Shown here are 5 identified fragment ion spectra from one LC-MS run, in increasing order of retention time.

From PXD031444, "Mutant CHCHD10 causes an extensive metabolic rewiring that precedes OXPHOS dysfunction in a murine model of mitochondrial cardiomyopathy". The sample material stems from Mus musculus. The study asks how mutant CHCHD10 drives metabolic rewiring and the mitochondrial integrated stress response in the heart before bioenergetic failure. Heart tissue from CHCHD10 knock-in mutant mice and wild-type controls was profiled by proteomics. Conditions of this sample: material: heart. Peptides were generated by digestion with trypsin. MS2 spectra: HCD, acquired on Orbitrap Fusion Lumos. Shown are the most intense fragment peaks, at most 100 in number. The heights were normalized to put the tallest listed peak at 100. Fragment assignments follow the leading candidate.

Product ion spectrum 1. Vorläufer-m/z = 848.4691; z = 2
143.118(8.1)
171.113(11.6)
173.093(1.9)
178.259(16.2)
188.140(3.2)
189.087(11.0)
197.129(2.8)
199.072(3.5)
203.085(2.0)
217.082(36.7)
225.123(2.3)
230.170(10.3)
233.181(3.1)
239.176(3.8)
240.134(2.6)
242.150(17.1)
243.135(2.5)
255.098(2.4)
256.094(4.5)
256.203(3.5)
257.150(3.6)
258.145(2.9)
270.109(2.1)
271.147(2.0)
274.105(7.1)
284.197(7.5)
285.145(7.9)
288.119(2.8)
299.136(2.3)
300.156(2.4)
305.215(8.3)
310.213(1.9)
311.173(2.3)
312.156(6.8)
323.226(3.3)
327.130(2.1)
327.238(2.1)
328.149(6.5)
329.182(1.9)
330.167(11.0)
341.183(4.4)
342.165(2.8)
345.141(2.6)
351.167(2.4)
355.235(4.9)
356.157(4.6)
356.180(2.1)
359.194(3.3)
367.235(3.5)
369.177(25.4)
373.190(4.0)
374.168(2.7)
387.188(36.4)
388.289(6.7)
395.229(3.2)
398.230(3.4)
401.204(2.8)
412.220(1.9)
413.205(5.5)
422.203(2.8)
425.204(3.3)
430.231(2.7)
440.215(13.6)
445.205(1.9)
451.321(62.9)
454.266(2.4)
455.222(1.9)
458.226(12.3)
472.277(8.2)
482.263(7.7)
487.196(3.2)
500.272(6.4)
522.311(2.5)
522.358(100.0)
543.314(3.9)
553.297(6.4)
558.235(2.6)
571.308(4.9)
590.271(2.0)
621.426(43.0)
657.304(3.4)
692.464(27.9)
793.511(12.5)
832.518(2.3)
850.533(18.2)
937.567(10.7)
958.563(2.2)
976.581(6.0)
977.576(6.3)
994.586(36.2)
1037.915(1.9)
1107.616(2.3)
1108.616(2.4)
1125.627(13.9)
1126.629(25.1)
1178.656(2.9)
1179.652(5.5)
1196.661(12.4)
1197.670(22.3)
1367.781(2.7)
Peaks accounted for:
y1 +K[TMTpro]: 451.321
y2 +A: 522.358
y3 +V: 621.426
y4 +A: 692.464
y5 +T: 793.511
y6 +G: 850.533
y7 +S: 937.567
y8 +G: 994.586
y9 +M: 1125.627
y10 +A: 1196.661
b2 +SE: 217.082
b3 +I: 330.167
b4 +G: 387.188
b5 +I: 500.272
b6 +A: 571.308
y6-H2O: 832.518
y8-H2O: 976.581
y9-H2O: 1107.616
y10-H2O: 1178.656
b2-H2O: 199.072
b3-H2O: 312.156
b4-H2O: 369.177
b5-H2O: 482.263
b6-H2O: 553.297
a2: 189.087
a4: 359.194
a5: 472.277
a6: 543.314
internal IG-CO: 143.118
internal IG: 171.113
internal TA: 173.093
internal AM: 203.085
internal EI-H2O: 225.123
internal GIA: 242.150
internal EI: 243.135
internal IGI: 284.197
internal EIG: 300.156
internal GTAV: 329.182
internal IGIA: 355.235
internal GIAM: 373.190
tag ion: 305.215
y9-H2O isotope: 1108.616
Candidates: {"SEIGIAMGSGTAVAK[TMTpro]": "99%"}
Error: +2.3 ppm | Explained intensity: 69% | Protein match: Sarcoplasmic/endoplasmic reticulum calcium ATPase 2 (Atp2a2, O55143)

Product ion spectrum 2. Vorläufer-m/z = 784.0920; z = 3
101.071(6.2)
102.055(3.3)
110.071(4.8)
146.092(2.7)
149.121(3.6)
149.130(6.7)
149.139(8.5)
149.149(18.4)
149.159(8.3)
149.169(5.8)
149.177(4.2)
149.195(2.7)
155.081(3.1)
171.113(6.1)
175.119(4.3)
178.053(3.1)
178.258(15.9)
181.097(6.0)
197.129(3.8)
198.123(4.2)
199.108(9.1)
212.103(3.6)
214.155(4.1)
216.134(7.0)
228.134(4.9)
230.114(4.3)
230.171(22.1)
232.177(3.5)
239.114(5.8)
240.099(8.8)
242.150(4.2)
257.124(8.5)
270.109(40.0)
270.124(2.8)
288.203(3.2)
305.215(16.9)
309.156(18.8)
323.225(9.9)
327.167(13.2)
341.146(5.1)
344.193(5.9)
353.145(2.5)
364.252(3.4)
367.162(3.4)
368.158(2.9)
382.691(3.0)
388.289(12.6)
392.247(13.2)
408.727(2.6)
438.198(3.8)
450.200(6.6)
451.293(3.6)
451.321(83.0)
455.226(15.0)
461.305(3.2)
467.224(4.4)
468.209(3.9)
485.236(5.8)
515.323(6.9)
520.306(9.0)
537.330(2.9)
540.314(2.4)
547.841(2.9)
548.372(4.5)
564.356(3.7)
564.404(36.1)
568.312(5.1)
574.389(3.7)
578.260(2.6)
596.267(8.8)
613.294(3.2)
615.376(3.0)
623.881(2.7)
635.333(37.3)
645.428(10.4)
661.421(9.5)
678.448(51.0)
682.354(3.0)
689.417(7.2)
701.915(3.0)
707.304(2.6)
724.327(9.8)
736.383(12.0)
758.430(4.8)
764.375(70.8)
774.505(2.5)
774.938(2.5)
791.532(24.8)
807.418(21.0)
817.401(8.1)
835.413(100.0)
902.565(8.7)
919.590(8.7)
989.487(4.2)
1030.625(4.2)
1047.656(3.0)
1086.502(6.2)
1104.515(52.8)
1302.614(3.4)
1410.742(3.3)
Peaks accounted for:
y1 +K[TMTpro]: 451.321
y2 +L: 564.404
y3 +N: 678.448
y4 +L: 791.532
y5 +Q: 919.590
y6 +Q: 1047.656
b1 +[TMTpro]-S: 392.247
b2 +Q: 520.306
b3 +D: 635.333
b4 +E: 764.375
b5 +A: 835.413
b7 +PG: 989.487
b8 +D: 1104.515
b10 +PT: 1302.614
y3-NH3: 661.421
y4-NH3: 774.505
y5-NH3: 902.565
y6-NH3: 1030.625
b5-H2O: 817.401
b8-H2O: 1086.502
a1: 364.252
a4: 736.383
a5: 807.418
internal PG: 155.081
internal PT-CO: 171.113
internal PT-H2O: 181.097
internal PT: 199.108
internal TQ-H2O: 212.103
internal QL-CO: 214.155
internal LN: 228.134
internal TQ: 230.114
internal QL: 242.150
internal QQ: 257.124
internal PGD: 270.109
internal PTQ-H2O: 309.156
internal PTQ: 327.167
internal APGD: 341.146
internal PGDP: 367.162
internal PTQQ: 455.226
internal PGDPT: 468.209
internal PTQQL: 568.312
internal PGDPTQ: 596.267
internal PTQQLN: 682.354
imm(Q): 101.071
imm(E): 102.055
tag ion: 305.215
Candidates: {"[TMTpro]-SQDEAPGDPTQQLNLK[TMTpro] isolated at M+1": "99%"}
Explained intensity: 72% | Protein match: Fermitin family homolog 3 (Fermt3, Q8K1B8)

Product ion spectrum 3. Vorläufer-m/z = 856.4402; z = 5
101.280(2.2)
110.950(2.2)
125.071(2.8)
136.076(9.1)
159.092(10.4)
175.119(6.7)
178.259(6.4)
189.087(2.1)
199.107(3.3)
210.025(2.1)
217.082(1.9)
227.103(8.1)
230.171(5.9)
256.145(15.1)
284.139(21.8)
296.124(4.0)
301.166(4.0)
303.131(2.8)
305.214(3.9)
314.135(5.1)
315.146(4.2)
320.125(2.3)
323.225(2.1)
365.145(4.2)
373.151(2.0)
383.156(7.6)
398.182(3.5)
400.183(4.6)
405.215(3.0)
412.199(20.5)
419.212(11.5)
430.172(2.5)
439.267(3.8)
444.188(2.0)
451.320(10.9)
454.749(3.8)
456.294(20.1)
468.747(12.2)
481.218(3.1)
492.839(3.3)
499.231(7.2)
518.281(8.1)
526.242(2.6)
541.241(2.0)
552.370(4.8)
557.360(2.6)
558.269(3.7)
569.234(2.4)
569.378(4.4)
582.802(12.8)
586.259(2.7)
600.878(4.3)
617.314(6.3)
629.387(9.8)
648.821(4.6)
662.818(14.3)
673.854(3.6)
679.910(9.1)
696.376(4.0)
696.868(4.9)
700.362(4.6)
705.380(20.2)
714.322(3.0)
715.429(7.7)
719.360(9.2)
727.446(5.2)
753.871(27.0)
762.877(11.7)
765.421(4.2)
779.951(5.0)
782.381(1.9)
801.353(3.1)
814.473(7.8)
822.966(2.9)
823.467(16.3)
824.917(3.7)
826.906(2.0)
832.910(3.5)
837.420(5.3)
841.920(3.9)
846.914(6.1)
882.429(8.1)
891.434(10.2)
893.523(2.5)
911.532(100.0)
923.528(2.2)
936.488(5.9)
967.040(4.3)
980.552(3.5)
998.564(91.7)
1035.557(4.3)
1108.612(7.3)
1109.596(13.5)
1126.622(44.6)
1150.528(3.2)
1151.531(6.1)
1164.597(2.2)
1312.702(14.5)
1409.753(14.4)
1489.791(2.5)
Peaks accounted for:
y1 +K[TMTpro]: 451.320
y3^2+ +TK[TMTpro]: 492.839
y4^2+ +E: 557.360
y5^2+ +S: 600.878
y6^2+ +G: 629.387
y7^2+ +T: 679.910
y8^2+ +A: 715.429
y9^2+ +E: 779.951
y10^2+ +S: 823.467
y12^2+ +SI: 923.528
y13^2+ +S: 967.040
b3 +[TMTpro]-EHE: 700.362
b4 +H: 837.420
b4^2+: 419.212
b5 +V: 936.488
b5^2+: 468.747
b6 +V: 1035.557
b6^2+: 518.281
b7 +E: 1164.597
b7^2+: 582.802
b8^2+ +C[Carbamidomethyl]: 662.818
b9^2+ +I: 719.360
b10^2+ +S: 762.877
b12^2+ +WA: 891.434
b10-H2O^2+: 753.871
b11-H2O^2+: 846.914
b12-H2O^2+: 882.429
internal PES-H2O: 296.124
internal PES: 314.135
imm(Y): 136.076
imm(W): 159.092
tag ion: 305.214
Candidates: {"[TMTpro]-EHEHVVEC[Carbamidomethyl]ISWAPESSYSSISEATGSETK[TMTpro]K[TMTpro] isolated at M+1": "99%"}
Explained intensity: 31% | Protein match: Platelet-activating factor acetylhydrolase IB subunit beta (Pafah1b1, P63005)

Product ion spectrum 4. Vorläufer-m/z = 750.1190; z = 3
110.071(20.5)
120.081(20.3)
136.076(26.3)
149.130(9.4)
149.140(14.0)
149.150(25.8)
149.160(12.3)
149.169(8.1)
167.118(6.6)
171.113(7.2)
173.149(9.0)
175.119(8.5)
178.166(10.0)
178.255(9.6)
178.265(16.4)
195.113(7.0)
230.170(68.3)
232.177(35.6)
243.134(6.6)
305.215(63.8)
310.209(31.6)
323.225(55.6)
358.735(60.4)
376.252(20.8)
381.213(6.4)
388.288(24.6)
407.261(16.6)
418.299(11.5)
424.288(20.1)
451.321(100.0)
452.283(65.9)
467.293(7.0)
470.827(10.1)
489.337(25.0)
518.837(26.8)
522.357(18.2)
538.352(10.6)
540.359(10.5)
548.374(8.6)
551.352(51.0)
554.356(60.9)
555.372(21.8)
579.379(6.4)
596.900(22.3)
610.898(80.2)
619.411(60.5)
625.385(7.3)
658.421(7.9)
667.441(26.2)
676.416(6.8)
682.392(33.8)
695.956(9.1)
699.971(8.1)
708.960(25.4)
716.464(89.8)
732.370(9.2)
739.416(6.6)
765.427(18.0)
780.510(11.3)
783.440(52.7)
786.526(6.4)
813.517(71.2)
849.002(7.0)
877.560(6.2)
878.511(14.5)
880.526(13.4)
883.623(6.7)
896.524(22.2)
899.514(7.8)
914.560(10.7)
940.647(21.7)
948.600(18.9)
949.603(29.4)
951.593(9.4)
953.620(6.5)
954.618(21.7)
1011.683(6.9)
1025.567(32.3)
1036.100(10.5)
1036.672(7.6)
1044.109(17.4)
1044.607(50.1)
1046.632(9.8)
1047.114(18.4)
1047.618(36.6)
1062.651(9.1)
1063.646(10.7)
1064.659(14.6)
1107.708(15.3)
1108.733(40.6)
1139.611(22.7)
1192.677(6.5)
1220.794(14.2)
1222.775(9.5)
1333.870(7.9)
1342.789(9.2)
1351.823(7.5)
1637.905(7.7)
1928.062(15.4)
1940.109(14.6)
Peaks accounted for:
y1 +K[TMTpro]: 451.321
y2 +K[TMTpro]: 883.623
y3 +G: 940.647
y3^2+: 470.827
y4 +A: 1011.683
y5 +P: 1108.733
y6 +N: 1222.775
y7 +E: 1351.823
y7^2+: 676.416
y10^2+ +MTI: 849.002
b1 +[TMTpro]-F: 452.283
b2 +V: 551.352
b3 +M: 682.392
b4 +T: 783.440
b5 +I: 896.524
b6 +E: 1025.567
b7 +N: 1139.611
b4-H2O: 765.427
b5-H2O: 878.511
a1: 424.288
internal PAGK[TMTpro]: 658.421
imm(F): 120.081
tag ion: 305.215
Candidates: {"[TMTpro]-FVMTIENPAGK[TMTpro]K[TMTpro] isolated at M+1": "99%"}
Explained intensity: 29% | Protein match: Titin (Ttn, A2ASS6)

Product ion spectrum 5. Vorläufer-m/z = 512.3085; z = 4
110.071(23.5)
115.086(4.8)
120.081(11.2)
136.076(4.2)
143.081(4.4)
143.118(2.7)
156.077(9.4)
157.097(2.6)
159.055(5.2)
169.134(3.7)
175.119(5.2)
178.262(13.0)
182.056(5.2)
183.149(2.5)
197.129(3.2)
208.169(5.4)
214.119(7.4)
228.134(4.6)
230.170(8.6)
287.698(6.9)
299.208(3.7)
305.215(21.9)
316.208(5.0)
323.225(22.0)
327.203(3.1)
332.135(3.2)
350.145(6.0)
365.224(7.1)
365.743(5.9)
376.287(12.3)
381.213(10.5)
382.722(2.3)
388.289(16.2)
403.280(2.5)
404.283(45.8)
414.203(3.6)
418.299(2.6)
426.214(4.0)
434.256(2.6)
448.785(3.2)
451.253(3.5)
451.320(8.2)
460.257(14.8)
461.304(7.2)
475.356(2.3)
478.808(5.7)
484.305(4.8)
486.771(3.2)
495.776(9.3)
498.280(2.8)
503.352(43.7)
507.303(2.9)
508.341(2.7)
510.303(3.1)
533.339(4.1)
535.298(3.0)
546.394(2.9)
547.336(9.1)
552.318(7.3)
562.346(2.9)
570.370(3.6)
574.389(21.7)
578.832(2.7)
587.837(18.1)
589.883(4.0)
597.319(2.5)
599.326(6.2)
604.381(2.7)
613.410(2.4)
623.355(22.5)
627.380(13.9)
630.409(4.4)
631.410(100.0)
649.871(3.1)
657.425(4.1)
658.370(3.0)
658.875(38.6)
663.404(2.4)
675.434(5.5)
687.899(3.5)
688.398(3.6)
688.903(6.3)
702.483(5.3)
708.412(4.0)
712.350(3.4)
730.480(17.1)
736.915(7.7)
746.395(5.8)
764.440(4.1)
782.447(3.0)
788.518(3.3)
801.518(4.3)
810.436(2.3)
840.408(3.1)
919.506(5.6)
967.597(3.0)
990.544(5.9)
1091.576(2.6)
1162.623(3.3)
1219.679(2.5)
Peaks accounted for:
y1 +H: 156.077
y9^2+: 658.370
b1 +[TMTpro]-V: 404.283
b2 +V: 503.352
b3 +A: 574.389
b4 +G: 631.410
b5 +V: 730.480
b6 +A: 801.518
a1: 376.287
a2: 475.356
a3: 546.394
a5: 702.483
internal VAG: 228.134
internal VAGV: 327.203
imm(H): 110.071
imm(Y): 136.076
tag ion: 305.215
y9^2+ isotope: 658.875
Candidates: {"[TMTpro]-VVAGVATALAHK[TMTpro]YH isolated at M+1": "98%"}
Explained intensity: 44%